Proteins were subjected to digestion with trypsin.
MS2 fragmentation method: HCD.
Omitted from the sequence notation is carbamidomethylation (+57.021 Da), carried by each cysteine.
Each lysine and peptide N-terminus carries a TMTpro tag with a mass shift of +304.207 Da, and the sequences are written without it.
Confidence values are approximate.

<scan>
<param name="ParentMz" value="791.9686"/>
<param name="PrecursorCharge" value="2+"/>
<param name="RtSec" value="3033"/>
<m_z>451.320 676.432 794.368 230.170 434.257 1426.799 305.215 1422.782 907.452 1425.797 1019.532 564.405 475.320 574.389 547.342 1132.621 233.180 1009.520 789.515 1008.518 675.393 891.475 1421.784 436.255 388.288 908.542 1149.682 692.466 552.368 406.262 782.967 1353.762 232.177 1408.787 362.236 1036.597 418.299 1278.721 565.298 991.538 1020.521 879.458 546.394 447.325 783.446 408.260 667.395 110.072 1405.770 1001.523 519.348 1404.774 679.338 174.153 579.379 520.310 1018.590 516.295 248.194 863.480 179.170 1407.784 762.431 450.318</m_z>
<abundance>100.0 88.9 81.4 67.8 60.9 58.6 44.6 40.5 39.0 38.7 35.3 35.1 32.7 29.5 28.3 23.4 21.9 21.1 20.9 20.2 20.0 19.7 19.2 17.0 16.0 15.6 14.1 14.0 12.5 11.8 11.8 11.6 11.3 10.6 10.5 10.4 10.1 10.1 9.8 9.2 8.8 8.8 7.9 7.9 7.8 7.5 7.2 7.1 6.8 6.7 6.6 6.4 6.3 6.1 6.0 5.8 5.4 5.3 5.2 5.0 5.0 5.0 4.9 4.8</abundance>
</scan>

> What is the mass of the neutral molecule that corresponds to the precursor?
The calculation (m/z − 1.00728) × 2 returns 1581.923 Da.

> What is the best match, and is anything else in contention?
{"ELQDTQLK": "very strong"}

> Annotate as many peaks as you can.
305.22 cleaved tag; 406.26 a1; 434.26 b1; 451.32 y1; 519.35 a2; 546.39 y2-H2O; 547.34 b2; 564.41 y2; 692.47 y3; 782.97 p-H2O++; 863.48 a5; 891.48 b5; 908.54 y5; 991.54 a6; 1001.52 b6-H2O; 1018.59 y6-H2O; 1019.53 b6; 1036.60 y6; 1132.62 b7; 1149.68 y7
Further peaks fit a co-eluting peptide: MENDLPQK (2+), giving 565.30 b2; 579.38 y2; 676.43 y3; 679.34 b3; 789.52 y4; 794.37 b4; 907.45 b5